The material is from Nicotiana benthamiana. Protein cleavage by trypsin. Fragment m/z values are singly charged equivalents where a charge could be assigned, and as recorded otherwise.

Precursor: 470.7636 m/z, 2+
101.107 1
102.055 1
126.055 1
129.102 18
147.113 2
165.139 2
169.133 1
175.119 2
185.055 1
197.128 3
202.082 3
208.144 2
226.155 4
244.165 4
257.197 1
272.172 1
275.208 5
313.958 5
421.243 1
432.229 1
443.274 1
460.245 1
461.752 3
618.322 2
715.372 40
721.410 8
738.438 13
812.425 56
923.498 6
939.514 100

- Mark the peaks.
  175.119 y1 +R; 618.322 y6; 715.372 y7 +P; 812.425 y8 +P; 226.155 b2 +KP; 208.144 b2-H2O; 101.107 a1; 102.055 imm E

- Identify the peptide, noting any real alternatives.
  KPPASGVER
Chance of being right: 99%

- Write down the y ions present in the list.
  y1, y6, y7 and y8.

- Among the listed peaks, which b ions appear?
  b2.

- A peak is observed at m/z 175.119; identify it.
  The peak at m/z 175.119 comes from y1, that is, the last residue (R), charge 1+.